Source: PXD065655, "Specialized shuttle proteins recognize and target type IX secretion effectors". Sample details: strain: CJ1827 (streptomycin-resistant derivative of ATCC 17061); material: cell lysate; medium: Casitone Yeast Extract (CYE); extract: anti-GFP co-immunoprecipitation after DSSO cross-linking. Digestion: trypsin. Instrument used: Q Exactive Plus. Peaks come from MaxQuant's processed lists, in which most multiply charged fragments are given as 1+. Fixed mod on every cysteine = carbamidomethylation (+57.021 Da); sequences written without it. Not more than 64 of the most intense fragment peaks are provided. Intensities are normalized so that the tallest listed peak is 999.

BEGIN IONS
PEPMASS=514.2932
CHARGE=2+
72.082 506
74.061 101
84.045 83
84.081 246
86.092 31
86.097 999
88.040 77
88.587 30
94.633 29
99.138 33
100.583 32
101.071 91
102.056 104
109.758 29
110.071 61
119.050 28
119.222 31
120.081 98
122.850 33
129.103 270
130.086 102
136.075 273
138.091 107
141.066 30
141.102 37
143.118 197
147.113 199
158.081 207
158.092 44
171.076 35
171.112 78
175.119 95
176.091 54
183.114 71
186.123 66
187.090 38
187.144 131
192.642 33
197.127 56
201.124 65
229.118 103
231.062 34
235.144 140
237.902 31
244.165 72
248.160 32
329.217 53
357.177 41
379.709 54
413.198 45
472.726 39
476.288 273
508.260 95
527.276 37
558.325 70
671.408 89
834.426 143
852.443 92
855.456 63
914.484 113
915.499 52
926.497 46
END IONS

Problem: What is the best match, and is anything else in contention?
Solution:
  IDQLVNTPK, 99%

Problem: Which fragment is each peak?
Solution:
ion	m/z
immonium L/I	86.097
immonium V	72.082
y1-H2O	129.103
immonium K-NH3	84.081
y1	147.113
b2	229.118
y1-NH3	130.086
immonium T	74.061
immonium Q	101.071
y6	671.408
immonium Q-NH3	84.045
immonium D	88.040
y2	244.165
y5	558.325
a2	201.124
b3	357.177